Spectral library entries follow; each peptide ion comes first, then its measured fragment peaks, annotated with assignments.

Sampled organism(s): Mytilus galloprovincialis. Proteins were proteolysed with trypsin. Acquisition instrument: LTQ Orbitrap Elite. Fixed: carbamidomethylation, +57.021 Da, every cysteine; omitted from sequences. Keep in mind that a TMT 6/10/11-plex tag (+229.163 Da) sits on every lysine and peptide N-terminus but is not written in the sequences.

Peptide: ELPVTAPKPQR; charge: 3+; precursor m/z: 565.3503
110.071: 9 / 136.075: 4 / 169.133: 8 / 175.119: 16 = y1+ / 175.156: 4 / 197.129: 7 /
226.119: 7 / 230.170: 45 = cleaved tag / 245.184: 4 / 248.181: 4 / 253.241: 70 / 257.255: 94 /
259.274: 100 / 280.164: 4 / 326.796: 4 / 331.217: 7 = a1+ / 344.212: 5 / 359.213: 38 = b1+ /
376.276: 10 / 383.203: 12 = y3-NH3+ / 386.261: 15 / 400.228: 14 = y3+ / 444.302: 11 = a2+ / 455.317: 7 /
466.905: 5 / 472.296: 52 = b2+ / 520.659: 4 / 569.346: 5 = b3+ / 595.308: 4 / 640.421: 4 = a4+ /
668.418: 21 = b4+ / 694.676: 6 / 697.414: 5 / 745.450: 5 / 769.467: 18 = b5+ / 794.441: 5 /
823.519: 6 = internal-PVTAPK / 837.511: 21 = y5-NH3+ / 840.499: 7 = b6+ / 854.538: 37 = y5+ / 881.342: 5 / 902.930: 5 /
911.011: 5 / 925.573: 8 = y6+ / 1026.624: 33 = y7+ / 1065.610: 16 / 1068.628: 7 / 1125.685: 7 = y8+ /
1126.671: 5 / 1178.711: 8 / 1222.752: 25 = y9+ / 1251.736: 6 / 1279.710: 5 / 1294.497: 5 /
1368.779: 6 / 1377.776: 30 / 1382.769: 11 / 1383.795: 12 / 1390.979: 6 / 1448.694: 6 /
1498.066: 6 / 1502.020: 6 / 1555.180: 7 / 1561.230: 6
ID confidence: 99%

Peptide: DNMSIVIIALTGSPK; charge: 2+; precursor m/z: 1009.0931
110.071: 11 / 120.080: 10 / 175.118: 5 / 176.159: 4 / 188.159: 5 / 230.169: 49 = cleaved tag /
248.180: 11 / 253.240: 68 / 255.247: 6 / 257.254: 89 / 259.260: 6 / 261.267: 100 /
343.253: 6 / 345.195: 13 = b1+ / 376.275: 12 = y1+ / 377.737: 5 / 430.285: 8 / 459.239: 16 = b2+ /
473.326: 56 = y2+ / 505.248: 4 / 560.358: 9 = y3+ / 562.284: 10 = a3+ / 590.276: 15 = b3+ / 609.158: 5 /
617.381: 13 = y4+ / 649.314: 8 = a4+ / 650.466: 4 / 660.941: 4 / 677.310: 53 = b4+ / 713.390: 6 /
718.425: 13 = y5+ / 728.164: 4 / 754.836: 6 / 762.400: 20 = a5+ / 768.205: 4 / 772.383: 13 = b5-H2O+ /
772.931: 5 / 790.392: 70 = b5+ / 812.334: 4 / 828.934: 6 / 831.509: 6 = y6+ / 842.438: 5 /
851.398: 8 / 861.465: 6 = a6+ / 889.458: 80 = b6+ / 902.546: 18 = y7+ / 958.917: 6 / 961.815: 5 /
971.481: 10 / 973.103: 5 / 1002.544: 62 = b7+ / 1015.634: 15 = y8+ / 1115.628: 40 = b8+ / 1128.706: 10 = y9+ /
1160.164: 6 / 1186.656: 19 = b9+ / 1227.771: 9 = y10+ / 1289.785: 7 / 1300.754: 9 / 1325.025: 6 /
1339.716: 7 / 1507.287: 6 / 1637.351: 6 / 1970.079: 7
ID confidence: 99%